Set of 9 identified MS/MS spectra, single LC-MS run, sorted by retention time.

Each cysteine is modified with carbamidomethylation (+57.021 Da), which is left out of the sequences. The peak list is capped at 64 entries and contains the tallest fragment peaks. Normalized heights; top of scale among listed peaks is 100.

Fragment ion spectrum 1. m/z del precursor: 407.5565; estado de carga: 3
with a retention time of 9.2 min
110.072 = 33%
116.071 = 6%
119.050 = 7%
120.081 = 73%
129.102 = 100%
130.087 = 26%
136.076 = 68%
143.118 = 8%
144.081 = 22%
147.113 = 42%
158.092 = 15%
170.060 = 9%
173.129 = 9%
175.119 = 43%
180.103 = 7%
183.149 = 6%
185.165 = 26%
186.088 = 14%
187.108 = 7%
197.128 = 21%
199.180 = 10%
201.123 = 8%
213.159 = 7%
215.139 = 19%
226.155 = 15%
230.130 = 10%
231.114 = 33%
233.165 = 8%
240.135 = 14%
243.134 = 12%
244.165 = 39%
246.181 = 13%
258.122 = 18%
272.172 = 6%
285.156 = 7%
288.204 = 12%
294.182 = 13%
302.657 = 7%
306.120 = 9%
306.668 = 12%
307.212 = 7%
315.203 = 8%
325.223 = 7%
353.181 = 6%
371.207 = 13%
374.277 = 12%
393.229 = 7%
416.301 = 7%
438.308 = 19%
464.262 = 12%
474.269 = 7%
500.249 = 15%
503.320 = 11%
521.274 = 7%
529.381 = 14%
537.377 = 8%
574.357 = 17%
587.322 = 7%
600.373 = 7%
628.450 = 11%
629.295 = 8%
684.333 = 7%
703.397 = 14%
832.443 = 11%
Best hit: QFIEEAEKVK, 99%
Mods: none; Mass error: +2.3 ppm; Bonds covered: 7 of 9; Stretches of unproven order: Q1-I3
Fragment matches:
| m/z | ion |
|---|---|
| 129.102 | y1-H2O |
| 120.081 | Imm-F |
| 147.113 | y1 |
| 130.087 | y1-NH3 |
| 258.122 | b2-H2O |
| 574.357 | y5 |
| 500.249 | b4-H2O |
| 703.397 | y6 |
| 246.181 | y2 |
| 371.207 | b3-H2O |
| 464.262 | y8-H2O(2+) |
| 374.277 | y3 |
| 503.320 | y4 |
| 832.443 | y7 |
| 629.295 | b5-H2O |

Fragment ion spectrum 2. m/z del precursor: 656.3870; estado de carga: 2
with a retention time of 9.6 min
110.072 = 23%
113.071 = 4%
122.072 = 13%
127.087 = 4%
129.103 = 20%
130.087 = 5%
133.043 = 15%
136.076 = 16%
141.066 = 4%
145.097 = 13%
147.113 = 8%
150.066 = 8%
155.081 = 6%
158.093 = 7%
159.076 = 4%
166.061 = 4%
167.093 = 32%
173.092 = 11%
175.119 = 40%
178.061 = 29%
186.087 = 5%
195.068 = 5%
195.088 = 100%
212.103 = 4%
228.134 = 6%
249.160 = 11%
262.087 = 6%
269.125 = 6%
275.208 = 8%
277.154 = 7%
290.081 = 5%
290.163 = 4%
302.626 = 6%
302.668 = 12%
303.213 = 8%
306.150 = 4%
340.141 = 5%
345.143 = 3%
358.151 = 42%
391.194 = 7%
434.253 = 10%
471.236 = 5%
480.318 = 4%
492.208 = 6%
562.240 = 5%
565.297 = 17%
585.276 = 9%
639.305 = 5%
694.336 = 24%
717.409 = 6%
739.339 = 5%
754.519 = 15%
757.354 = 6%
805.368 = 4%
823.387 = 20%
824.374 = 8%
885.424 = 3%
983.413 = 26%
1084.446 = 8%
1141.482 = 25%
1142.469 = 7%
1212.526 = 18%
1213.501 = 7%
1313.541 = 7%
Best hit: ATGDNVGPLLVKK, 90%
Mods: none; Mass error: +2.8 ppm; Bonds covered: 5 of 12; Stretches of unproven order: A1-T2, G3-D4, N5-V6, G7-V11
Fragment matches:
| m/z | ion |
|---|---|
| 129.103 | y1-H2O |
| 754.519 | y7 |
| 145.097 | a2 |
| 173.092 | b2 |
| 275.208 | y2 |
| 147.113 | y1 |
| 155.081 | b2-H2O |
| 130.087 | y1-NH3 |
| 212.103 | b3-H2O |
| 345.143 | b4 |

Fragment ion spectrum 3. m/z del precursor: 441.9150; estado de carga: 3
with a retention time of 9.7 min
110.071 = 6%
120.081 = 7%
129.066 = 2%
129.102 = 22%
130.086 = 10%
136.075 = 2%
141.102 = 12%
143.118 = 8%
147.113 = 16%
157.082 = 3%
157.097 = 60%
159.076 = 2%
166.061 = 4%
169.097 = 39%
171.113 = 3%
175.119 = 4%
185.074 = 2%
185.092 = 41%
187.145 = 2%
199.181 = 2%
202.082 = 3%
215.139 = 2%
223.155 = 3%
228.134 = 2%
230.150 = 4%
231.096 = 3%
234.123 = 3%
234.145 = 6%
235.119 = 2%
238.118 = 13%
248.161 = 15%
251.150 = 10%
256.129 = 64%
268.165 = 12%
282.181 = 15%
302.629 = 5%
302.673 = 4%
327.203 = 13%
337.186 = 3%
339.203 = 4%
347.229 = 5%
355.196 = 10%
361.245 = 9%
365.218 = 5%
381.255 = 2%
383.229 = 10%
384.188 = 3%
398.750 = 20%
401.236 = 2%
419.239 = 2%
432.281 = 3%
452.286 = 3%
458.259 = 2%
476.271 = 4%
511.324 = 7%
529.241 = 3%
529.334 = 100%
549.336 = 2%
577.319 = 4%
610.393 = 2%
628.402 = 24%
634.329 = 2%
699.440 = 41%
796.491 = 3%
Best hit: LHPATNLTELSK, 90%
Mods: none; Mass error: +2.8 ppm; Bonds covered: 8 of 11; Stretches of unproven order: L1-H2, P3-A4, T5-N6
Fragment matches:
| m/z | ion |
|---|---|
| 129.102 | y1-H2O |
| 147.113 | y1 |
| 130.086 | y1-NH3 |
| 251.150 | b2 |
| 234.145 | y2 |
| 110.071 | Imm-H |
| 347.229 | y3 |
| 577.319 | y5 |
| 476.271 | y4 |
| 223.155 | a2 |
| 634.329 | b6 |
| 419.239 | b4 |
| 458.259 | y4-H2O |
Further peaks fit a co-eluting peptide: SPAVPALTK/2 at m/z 442.27, with b2 185.092, y2 248.161, b3 256.129, b4 355.196, y3 361.245, y4 432.281, y5 529.334, y6 628.402, y7 699.440, y8 796.491

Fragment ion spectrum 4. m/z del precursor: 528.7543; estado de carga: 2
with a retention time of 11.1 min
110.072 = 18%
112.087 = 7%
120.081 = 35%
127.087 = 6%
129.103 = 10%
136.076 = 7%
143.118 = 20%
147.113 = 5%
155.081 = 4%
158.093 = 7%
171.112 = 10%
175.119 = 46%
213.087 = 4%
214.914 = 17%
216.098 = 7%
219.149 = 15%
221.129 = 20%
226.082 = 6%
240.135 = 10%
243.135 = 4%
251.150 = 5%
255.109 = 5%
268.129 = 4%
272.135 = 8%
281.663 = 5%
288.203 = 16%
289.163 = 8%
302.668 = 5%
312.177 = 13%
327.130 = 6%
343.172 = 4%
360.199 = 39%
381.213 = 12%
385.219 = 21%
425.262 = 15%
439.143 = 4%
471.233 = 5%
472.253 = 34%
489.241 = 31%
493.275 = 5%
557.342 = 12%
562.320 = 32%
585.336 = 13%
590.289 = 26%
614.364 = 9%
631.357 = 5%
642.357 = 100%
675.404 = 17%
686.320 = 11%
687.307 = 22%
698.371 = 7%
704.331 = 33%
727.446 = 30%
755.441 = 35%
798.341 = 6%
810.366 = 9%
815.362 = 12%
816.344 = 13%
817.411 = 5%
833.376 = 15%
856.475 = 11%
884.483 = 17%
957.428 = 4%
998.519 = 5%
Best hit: VFNDESFAK, 90%
Mods: none; Mass error: +1.6 ppm; Bonds covered: 3 of 8; Stretches of unproven order: N3-A8
Fragment matches:
| m/z | ion |
|---|---|
| 120.081 | Imm-F |
| 219.149 | a2 |
| 129.103 | y1-H2O |
| 810.366 | y7 |
| 147.113 | y1 |
| 957.428 | y8 |
| 343.172 | b3-H2O |

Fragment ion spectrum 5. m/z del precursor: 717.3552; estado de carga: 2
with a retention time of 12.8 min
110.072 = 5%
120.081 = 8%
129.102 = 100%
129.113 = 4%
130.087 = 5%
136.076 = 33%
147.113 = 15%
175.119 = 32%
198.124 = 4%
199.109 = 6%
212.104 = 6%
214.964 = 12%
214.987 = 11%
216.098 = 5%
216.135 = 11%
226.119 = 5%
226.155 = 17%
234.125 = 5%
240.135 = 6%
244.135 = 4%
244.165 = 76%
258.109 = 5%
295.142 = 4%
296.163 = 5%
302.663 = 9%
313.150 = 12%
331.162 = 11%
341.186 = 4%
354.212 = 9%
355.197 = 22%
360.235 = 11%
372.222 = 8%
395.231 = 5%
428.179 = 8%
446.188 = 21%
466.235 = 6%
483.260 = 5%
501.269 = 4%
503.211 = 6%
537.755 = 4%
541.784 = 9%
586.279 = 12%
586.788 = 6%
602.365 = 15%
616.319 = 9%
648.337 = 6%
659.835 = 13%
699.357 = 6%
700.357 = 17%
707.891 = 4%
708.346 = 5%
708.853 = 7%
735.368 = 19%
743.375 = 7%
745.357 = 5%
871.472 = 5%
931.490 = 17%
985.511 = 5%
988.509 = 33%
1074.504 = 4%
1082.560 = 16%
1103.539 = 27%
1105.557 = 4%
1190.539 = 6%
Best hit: MGYPNKYEIYR, 90%
Mods: none; Mass error: +10.4 ppm; Bonds covered: 5 of 10; Stretches of unproven order: M1-Y3, Y7-Y10
Fragment matches:
| m/z | ion |
|---|---|
| 136.076 | Imm-Y |
| 175.119 | y1 |
| 1082.560 | y8 |
| 541.784 | y8(2+) |
| 743.375 | y5 |
| 708.853 | precursor-H2O(2+) 13C |
| 985.511 | y7 |
| 871.472 | y6 |
| 708.346 | precursor-H2O(2+) |
| 129.113 | Imm-R |

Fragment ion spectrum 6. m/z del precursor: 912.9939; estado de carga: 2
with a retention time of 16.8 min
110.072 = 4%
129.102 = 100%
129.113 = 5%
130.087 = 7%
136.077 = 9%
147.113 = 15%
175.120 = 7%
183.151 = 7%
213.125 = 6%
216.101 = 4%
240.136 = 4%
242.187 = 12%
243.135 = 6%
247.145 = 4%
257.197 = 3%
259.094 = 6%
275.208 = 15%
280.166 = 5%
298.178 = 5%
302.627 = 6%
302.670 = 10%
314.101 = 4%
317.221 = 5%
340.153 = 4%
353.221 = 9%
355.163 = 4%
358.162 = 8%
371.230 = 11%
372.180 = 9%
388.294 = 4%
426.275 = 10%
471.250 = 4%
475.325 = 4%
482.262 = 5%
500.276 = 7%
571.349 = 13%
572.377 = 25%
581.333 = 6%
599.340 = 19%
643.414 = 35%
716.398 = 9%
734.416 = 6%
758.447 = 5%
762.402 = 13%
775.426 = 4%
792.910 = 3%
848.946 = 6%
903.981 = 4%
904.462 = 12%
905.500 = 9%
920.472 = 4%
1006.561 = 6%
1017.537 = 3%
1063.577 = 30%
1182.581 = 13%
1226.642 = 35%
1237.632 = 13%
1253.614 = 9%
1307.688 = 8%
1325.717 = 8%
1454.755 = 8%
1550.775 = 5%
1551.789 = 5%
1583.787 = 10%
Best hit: KLEEVYGTFDAPSLKK, 99%
Mods: none; Mass error: +3.5 ppm; Bonds covered: 15 of 15; Stretches of unproven order: none
Fragment matches:
| m/z | ion |
|---|---|
| 129.102 | y1-H2O |
| 643.414 | y6 |
| 1226.642 | y11 |
| 1063.577 | y10 |
| 572.377 | y5 |
| 599.340 | b5 |
| 147.113 | y1 |
| 275.208 | y2 |
| 762.402 | b6 |
| 1182.581 | b10 |
| 571.349 | a5 |
| 242.187 | b2 |
| 371.230 | b3 |
| 1583.787 | y14 |
| 426.275 | internal PSLK |
| 905.500 | y8 |
| 353.221 | b3-H2O |
| 1253.614 | b11 |
| 136.077 | Imm-Y |
| 372.180 | internal LEE |
| 1307.688 | y12-H2O |
| 358.162 | internal EEV |
| 1325.717 | y12 |
| 1454.755 | y13 |
| 500.276 | b4 |
| 130.087 | y1-NH3 |
| 848.946 | y15(2+) |
| 243.135 | internal LE |
| 259.094 | internal EE |
| 581.333 | b5-H2O |
| 1006.561 | y9 |
| 482.262 | b4-H2O |
| 1551.789 | b14 13C |
| 298.178 | internal PSL |
| 280.166 | internal PSL-H2O |
| 758.447 | y7 |
| 1550.775 | b14 |
| 388.294 | y3 |
| 903.981 | precursor-H2O(2+) |
| 475.325 | y4 |
| 340.153 | internal EEV-H2O |
| 920.472 | b8 |
| 257.197 | y2-H2O |

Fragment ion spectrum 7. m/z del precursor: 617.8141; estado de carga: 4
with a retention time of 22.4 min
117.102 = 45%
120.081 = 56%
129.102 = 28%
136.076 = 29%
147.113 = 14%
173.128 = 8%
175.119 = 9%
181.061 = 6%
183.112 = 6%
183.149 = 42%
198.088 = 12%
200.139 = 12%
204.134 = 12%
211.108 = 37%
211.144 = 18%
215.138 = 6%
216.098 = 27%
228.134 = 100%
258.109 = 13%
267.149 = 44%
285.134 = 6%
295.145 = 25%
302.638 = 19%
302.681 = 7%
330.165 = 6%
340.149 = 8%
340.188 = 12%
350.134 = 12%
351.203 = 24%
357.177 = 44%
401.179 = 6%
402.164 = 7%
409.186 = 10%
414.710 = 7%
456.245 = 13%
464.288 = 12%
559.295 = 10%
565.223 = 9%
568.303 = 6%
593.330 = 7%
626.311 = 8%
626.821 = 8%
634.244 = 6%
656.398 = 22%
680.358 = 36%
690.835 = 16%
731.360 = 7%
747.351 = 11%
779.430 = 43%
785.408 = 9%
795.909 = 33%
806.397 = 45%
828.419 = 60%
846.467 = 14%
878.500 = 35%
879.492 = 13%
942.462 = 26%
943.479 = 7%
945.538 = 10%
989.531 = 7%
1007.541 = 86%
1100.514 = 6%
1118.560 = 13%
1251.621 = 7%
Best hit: SQADYISIPIEGPYKPAHYRY, 90%
Mods: none; Mass error: +4.1 ppm; Bonds covered: 7 of 20; Stretches of unproven order: S1-Q2, A3-D4, I6-I8, P9-I10, G12-K15, P16-Y21
Fragment matches:
| m/z | ion |
|---|---|
| 806.397 | y6 |
| 795.909 | y13(2+) |
| 136.076 | Imm-Y |
| 216.098 | b2 |
| 690.835 | y11(2+) |
| 1118.560 | y19-NH3(2+) |
| 198.088 | b2-H2O |
| 565.223 | b5 |
| 626.311 | y10(2+) |
| 402.164 | b4 |
| 1251.621 | y10 |
Further peaks fit a co-eluting peptide: VQEVVSEIFGK/2 at m/z 617.84, with y1 147.113, y2 204.134, b2 228.134, y3 351.203, b3 357.177, b4 456.245, y4 464.288, y5 593.330, y6 680.358, y7 779.430, y8 878.500, y9 1007.541

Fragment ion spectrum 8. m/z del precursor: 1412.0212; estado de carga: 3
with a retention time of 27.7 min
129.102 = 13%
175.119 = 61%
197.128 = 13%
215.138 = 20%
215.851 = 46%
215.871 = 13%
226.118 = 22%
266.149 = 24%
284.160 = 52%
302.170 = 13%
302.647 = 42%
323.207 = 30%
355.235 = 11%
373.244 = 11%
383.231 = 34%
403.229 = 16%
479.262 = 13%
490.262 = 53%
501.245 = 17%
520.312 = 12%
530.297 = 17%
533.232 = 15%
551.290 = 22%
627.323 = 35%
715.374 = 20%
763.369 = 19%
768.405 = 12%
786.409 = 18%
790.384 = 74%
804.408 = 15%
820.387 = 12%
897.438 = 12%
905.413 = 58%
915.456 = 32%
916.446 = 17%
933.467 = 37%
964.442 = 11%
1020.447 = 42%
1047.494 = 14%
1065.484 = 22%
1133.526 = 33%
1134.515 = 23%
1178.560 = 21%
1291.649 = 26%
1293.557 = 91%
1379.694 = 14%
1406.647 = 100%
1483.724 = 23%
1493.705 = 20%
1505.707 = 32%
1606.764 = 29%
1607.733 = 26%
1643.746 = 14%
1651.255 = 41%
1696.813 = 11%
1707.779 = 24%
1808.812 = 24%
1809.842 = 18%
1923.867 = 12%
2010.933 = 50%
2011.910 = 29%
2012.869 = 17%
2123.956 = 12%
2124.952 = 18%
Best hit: LTSVFGGAAEPPKGGNPDSNTLISDTTTVICLDDYHSLDR, 90%
Mods: only the fixed ones; Mass error: +5.8 ppm; Bonds covered: 19 of 39; Stretches of unproven order: L1-T2, V4-E10, P11-L22, D25-T26, L38-D39
Fragment matches:
| m/z | ion |
|---|---|
| 1406.647 | y11 |
| 1293.557 | y10 |
| 790.384 | y6 |
| 175.119 | y1 |
| 905.413 | y7 |
| 490.262 | y4 |
| 284.160 | b3-H2O |
| 2010.933 | y17 |
| 1020.447 | y8 |
| 933.467 | b10 |
| 627.323 | y5 |
| 383.231 | b4-H2O |
| 1133.526 | y9 |
| 915.456 | b10-H2O |
| 1505.707 | y12 |
| 323.207 | internal PPK |
| 1606.764 | y13 |
| 1707.779 | y14 |
| 551.290 | internal PPKGGN |
| 715.374 | b8-H2O |
| 215.138 | b2 |
| 2124.952 | y18 13C |
| 786.409 | b9-H2O |
| 501.245 | internal YHSL |
| 530.297 | b5-H2O |
| 403.229 | y3 |
| 1047.494 | b22-NH3(2+) |
| 302.170 | b3 |
| 197.128 | b2-H2O |
| 2123.956 | y18 |
| 1923.867 | y16 |

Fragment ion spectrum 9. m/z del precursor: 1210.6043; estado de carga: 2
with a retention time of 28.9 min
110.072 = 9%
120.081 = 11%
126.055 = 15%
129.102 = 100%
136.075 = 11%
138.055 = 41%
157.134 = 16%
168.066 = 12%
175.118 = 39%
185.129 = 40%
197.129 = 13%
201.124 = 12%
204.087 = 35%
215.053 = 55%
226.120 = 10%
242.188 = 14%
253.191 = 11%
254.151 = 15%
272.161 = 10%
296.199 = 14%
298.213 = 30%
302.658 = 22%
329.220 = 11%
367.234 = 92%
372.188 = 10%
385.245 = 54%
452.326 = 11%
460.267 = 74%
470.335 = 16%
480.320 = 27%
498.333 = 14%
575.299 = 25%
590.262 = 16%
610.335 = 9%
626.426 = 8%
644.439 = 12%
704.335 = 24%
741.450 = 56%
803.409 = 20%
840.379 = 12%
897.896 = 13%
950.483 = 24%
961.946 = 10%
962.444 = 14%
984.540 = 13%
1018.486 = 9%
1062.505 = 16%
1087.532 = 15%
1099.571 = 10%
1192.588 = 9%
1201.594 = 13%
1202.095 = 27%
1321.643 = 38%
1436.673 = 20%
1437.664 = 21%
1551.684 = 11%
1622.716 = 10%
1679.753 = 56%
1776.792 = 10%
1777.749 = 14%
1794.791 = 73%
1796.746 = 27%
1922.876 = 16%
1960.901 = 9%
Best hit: ALLSLKDGADDSFHFVEDWVR, 99%
Mods: none; Mass error: +5.5 ppm; Bonds covered: 17 of 20; Stretches of unproven order: A1-L2, S12-F13, W19-V20
Fragment matches:
| m/z | ion |
|---|---|
| 367.234 | b4-H2O |
| 460.267 | y3 |
| 1794.791 | y15 |
| 741.450 | b7 |
| 1679.753 | y14 |
| 385.245 | b4 |
| 185.129 | b2 |
| 175.118 | y1 |
| 1321.643 | y10 |
| 298.213 | b3 |
| 1202.095 | precursor-NH3(2+) |
| 480.320 | b5-H2O |
| 575.299 | y4 |
| 950.483 | y7 |
| 704.335 | y5 |
| 1437.664 | y11 13C |
| 1436.673 | y11 |
| 803.409 | y6 |
| 157.134 | a2 |
| 1922.876 | y16 |
| 470.335 | a5 |
| 1087.532 | y8 |
| 242.188 | internal LK |
| 1777.749 | y15-NH3 |
| 498.333 | b5 |
| 962.444 | y16(2+) 13C |
| 984.540 | b10 |
| 897.896 | y15(2+) |
| 1201.594 | precursor-H2O(2+) |
| 201.124 | internal LS |
| 840.379 | y14(2+) |
| 329.220 | internal SLK |
| 1551.684 | y12 |
| 120.081 | Imm-F |
| 1776.792 | y15-H2O |
| 1622.716 | y13 |
| 961.946 | y16(2+) |
| 372.188 | internal KDGA |
| 1099.571 | b11 |
| 1018.486 | y17(2+) |
| 110.072 | Imm-H |
| 1960.901 | b18 |
| 626.426 | b6 |

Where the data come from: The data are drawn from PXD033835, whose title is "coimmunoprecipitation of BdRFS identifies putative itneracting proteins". In terms of species, the sample is from Brachypodium distachyon. Experimental condition: material: leaf; health: healthy; extract: co-immunoprecipitation eluate, in-gel trypsin digest. enzyme=trypsin. Fragmentation by HCD; spectra measured on Q Exactive HF.